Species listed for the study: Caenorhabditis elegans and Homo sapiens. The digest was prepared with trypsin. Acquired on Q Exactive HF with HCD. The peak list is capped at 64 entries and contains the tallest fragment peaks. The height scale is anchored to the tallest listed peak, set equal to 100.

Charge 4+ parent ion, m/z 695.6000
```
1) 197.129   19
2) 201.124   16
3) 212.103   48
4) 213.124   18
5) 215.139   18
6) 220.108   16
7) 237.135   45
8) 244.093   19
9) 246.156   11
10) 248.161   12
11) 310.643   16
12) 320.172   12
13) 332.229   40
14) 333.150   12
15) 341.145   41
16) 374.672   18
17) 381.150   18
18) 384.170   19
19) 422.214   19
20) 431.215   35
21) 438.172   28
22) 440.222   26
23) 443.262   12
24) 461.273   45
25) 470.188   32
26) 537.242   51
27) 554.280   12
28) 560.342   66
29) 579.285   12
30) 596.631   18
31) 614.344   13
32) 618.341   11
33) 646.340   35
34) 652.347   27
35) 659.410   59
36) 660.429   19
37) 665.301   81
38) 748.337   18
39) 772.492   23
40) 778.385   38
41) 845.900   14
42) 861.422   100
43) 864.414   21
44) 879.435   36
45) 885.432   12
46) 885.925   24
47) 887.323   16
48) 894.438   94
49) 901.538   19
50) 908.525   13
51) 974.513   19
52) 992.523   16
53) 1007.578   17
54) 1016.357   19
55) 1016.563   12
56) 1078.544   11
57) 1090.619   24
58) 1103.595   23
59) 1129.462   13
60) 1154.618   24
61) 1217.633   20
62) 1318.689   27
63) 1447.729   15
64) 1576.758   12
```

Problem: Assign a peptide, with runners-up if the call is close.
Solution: DQHGVQITIPNEETNSDEIVVEGKK, probability 99%

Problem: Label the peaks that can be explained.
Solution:
197.129 int(IT-H2O)
212.103 int(PN)
215.139 int(IT)
244.093 b2
332.229 y3
333.150 b6^2
341.145 int(PNE)
381.150 b3
422.214 int(QHGV)
431.215 b8-H2O^2
438.172 b4
440.222 b8^2
443.262 y4-H2O
461.273 y4
470.188 int(PNEE)
537.242 b5
560.342 y5
596.631 y16^3
659.410 y6
665.301 b6
772.492 y7
778.385 b7
861.422 b8-H2O
879.435 b8
885.432 y16-H2O^2
885.925 y16-NH3^2
894.438 y16^2
901.538 y8
974.513 b9-H2O
992.523 b9
1016.563 y9
1103.595 y10
1217.633 y11
1318.689 y12
1447.729 y13
1576.758 y14
Further peaks fit a co-eluting peptide: VHM[Oxidation]VAIDIFTTK, charge 2, m/z 695.88; its peaks: b2 237.135, y2 248.161, b3 384.170, b5 554.280, y9 1007.578, y10 1154.618